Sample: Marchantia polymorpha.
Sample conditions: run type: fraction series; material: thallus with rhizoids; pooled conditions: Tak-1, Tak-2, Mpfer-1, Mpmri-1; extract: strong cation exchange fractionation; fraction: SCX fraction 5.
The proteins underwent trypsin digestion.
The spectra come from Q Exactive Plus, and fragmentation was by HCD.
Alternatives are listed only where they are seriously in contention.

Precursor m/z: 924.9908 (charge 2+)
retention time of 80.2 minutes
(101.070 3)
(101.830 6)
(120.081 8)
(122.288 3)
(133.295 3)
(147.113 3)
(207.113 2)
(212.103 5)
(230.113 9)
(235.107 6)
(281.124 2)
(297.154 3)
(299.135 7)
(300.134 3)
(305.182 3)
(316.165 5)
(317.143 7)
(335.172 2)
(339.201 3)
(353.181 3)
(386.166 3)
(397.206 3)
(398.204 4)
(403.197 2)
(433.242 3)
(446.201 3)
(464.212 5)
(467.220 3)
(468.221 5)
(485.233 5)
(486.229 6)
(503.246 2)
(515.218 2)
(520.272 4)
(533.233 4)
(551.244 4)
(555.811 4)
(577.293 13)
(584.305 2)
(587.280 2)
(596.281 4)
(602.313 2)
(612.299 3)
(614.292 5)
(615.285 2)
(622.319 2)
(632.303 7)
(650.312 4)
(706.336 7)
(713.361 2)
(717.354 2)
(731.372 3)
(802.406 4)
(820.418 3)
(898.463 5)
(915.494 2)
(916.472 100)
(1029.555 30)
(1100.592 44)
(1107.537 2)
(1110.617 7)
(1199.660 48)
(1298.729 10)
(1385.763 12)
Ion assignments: 101.070 = imm Q | 120.081 = imm F | 147.113 = y1 | 207.113 = a2 | 212.103 = int(TQ-H2O) | 230.113 = int(TQ) | 235.107 = b2 | 299.135 = int(STQ-H2O) | 305.182 = y3 | 317.143 = int(STQ) | 397.206 = int(PLEG) | 433.242 = y4 | 446.201 = b4-H2O | 464.212 = b4 | 503.246 = y5-NH3 | 520.272 = y5 | 533.233 = b5-H2O | 551.244 = b5 | 577.293 = y6 | 612.299 = int(PLEGSQ) | 622.319 = a6 | 632.303 = b6-H2O | 650.312 = b6 | 706.336 = y7 | 731.372 = b7-H2O | 802.406 = b8-H2O | 820.418 = b8 | 898.463 = y9-H2O | 915.494 = b9-H2O | 916.472 = y9 | 1029.555 = y10 | 1100.592 = y11 | 1199.660 = y12 | 1298.729 = y13 | 1385.763 = y14
Proposed sequence: FSTQSVVALPLEGSQSAK (99%)
Mods: none
Molecular formula: C81H133N21O28
Theoretical neutral mass: 1847.9629 Da
Precursor mass error: +2.2 ppm
Cleavages seen: 13 of 17
Protein match: non-specific serine/threonine protein kinase (AXG93_2587s1380, A0A176WSA1)
Precursor neutral mass: 1847.967 Da
Stretches of unproven order: F1-S2, T3-Q4, P10-L11, S16-A17